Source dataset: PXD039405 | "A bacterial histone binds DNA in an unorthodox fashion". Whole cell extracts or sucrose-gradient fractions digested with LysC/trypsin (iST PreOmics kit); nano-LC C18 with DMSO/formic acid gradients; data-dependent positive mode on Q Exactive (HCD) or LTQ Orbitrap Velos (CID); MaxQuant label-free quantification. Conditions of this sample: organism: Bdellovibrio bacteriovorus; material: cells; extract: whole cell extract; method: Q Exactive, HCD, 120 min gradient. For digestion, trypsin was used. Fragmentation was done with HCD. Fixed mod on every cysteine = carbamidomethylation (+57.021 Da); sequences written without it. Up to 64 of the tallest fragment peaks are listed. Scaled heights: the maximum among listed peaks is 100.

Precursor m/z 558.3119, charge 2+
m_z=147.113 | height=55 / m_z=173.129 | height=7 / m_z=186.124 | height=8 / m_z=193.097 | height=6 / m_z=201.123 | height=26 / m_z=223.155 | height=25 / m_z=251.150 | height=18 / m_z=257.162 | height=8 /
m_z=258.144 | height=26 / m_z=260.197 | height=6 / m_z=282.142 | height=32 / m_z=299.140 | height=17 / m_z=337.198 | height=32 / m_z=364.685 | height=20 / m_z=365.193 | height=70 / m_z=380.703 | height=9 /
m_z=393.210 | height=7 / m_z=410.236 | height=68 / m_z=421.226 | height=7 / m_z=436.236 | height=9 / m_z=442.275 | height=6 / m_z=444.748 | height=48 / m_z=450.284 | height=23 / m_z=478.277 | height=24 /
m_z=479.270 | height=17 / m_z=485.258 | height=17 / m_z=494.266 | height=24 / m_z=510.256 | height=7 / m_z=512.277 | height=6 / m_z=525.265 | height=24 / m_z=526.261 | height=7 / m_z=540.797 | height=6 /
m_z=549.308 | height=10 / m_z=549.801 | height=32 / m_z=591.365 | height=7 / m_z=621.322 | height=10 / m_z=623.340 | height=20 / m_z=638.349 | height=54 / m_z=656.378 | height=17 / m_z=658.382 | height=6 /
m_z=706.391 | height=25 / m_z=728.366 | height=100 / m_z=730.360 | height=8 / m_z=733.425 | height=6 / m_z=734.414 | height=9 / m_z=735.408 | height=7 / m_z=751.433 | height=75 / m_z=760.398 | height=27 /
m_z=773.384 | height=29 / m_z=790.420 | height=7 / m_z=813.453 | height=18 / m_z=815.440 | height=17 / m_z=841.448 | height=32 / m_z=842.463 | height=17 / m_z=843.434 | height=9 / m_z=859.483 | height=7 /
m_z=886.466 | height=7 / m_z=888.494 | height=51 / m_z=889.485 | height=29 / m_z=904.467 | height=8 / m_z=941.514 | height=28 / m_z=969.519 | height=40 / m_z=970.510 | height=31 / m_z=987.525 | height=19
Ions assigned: 147.113 -> y1; 223.155 -> internal-IH-CO; 251.150 -> internal-IH; 257.162 -> y2-H2O; 258.144 -> y2-NH3; 337.198 -> a4; 364.685 -> b7^2; 365.193 -> b4; 421.226 -> b8^2; 436.236 -> y7-NH3^2; 444.748 -> y7^2; 450.284 -> a5; 478.277 -> b5; 485.258 -> b9^2; 525.265 -> y4; 549.308 -> parent-H2O^2; 549.801 -> parent-NH3^2; 591.365 -> b6; 621.322 -> y5-NH3; 638.349 -> y5; 728.366 -> b7; 733.425 -> y6-H2O; 734.414 -> y6-NH3; 751.433 -> y6; 841.448 -> b8; 888.494 -> y7; 941.514 -> a9; 969.519 -> b9
Hits:
#1 GGIHIIDLQK, carrying a sodium ion in place of a proton (+21.982 Da) at an undetermined site	0.90
Protein: Small ribosomal subunit protein uS2 (rpsB, Q6MGY6) | Residues: 36-45 | Measured neutral mass: 1114.609 Da